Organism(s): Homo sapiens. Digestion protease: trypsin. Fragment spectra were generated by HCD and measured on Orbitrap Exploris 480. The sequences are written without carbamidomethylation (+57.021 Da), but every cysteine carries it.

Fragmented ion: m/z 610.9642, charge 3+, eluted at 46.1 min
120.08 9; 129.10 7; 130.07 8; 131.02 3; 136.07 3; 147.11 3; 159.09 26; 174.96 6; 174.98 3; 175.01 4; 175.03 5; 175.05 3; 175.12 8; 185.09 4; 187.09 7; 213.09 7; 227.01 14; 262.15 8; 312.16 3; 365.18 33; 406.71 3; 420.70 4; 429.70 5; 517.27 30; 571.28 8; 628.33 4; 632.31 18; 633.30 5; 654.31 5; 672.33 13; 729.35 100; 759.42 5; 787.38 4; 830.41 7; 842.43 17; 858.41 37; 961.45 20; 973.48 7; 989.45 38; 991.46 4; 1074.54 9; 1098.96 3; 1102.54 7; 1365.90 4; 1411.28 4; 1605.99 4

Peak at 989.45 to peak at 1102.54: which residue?
The gap equals 113.09 and corresponds to leucine or isoleucine (L/I), which has a residue mass of 113.08.

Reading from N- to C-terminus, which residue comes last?
Arginine, i.e. R.

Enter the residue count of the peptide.
Length: 15 residues.

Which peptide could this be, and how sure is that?
LRGEDTWMLPDVNER (secure, 99%)

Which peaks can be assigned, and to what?
729.35 is y6+; 989.45 is b8+; 858.41 is b7+; 365.18 is y6++; 517.27 is y4+; 159.09 is imm(W); 961.45 is a8+; 632.31 is y5+; 842.43 is y7+; 672.33 is b6+; 1074.54 is a9+; 175.12 is y1+; 571.28 is b5+; 973.48 is y8+; 213.09 is internal-PD; 1102.54 is b9+; 429.70 is b7++; 654.31 is b6-H2O+; 185.09 is internal-PD-CO; 420.70 is b7-H2O++

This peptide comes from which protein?
CWF19-like protein 2 (CWF19L2, Q2TBE0), residues 52 to 66.

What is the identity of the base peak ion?
m/z 729.35 corresponds to y6+, i.e. the last 6 residues (PDVNER), charge 1+.

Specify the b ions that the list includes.
b5, b6, b7, b8 and b9.